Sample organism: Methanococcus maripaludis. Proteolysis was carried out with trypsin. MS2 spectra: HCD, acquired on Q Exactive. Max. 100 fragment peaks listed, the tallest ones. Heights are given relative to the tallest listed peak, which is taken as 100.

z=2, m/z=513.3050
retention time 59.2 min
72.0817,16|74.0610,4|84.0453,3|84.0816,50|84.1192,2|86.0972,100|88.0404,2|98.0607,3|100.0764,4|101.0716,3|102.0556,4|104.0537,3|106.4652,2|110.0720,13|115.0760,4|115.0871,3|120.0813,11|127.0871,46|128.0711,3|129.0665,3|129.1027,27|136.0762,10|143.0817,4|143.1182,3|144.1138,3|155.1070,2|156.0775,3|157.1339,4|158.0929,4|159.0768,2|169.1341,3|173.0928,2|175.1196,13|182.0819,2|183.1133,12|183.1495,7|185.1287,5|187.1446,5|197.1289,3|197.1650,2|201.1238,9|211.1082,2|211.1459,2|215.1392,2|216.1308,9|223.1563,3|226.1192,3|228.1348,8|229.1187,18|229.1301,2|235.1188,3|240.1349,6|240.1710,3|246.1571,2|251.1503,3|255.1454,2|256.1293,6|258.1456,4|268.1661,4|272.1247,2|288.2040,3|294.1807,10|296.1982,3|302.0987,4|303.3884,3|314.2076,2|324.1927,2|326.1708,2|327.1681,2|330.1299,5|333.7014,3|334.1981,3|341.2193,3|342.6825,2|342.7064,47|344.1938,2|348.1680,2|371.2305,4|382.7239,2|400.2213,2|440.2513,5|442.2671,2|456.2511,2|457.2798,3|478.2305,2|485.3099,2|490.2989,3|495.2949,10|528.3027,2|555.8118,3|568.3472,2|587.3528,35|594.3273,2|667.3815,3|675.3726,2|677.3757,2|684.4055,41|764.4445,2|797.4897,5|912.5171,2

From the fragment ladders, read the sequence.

The precursor is at m/z 513.3050, its charge is 2+, and its neutral mass is 1024.595 Da.

y ladder, starting at 19.018 for water plus a proton, read from the C-terminus:
y1 175.1196: +156.1018 = R
y2 288.2040: +113.0844 = L/I
y4 490.2989: +202.0949 = maybe A + M, or T + T; order not shown
y5 587.3528: +97.0539 = P
y6 684.4055: +97.0527 = P
y7 797.4897: +113.0842 = L/I
y8 912.5171: +115.0274 = D
Last y -> MH+ (whole peptide): 113.09 = L/I

Reading, N- to C-terminus: LDLPP(202.0949 Da)LR (unresolved stretches are given as masses). L = Leu or Ile.

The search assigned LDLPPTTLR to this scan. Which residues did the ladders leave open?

202.0949 Da is TT, whose residues add up to 202.095.
Whole peptide: calculated 1024.592 Da, measured 1024.595.

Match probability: 0.99
Annotation: [(175.1196, "y1"), (288.2040, "y2"), (490.2989, "y4"), (587.3528, "y5"), (294.1807, "y5^2"), (684.4055, "y6"), (342.7064, "y6^2"), (797.4897, "y7"), (912.5171, "y8"), (229.1187, "b2"), (158.0929, "y1-NH3"), (667.3815, "y6-NH3"), (333.7014, "y6-H2O^2"), (211.1082, "b2-H2O"), (324.1927, "b3-H2O"), (201.1238, "a2"), (314.2076, "a3"), (183.1495, "int. LP-CO"), (187.1446, "int. TL-CO"), (197.1289, "int. TL-H2O"), (211.1459, "int. LP"), (215.1392, "int. TL"), (326.1708, "int. DLP"), (74.0610, "imm. T"), (86.0972, "imm. L/I"), (88.0404, "imm. D")]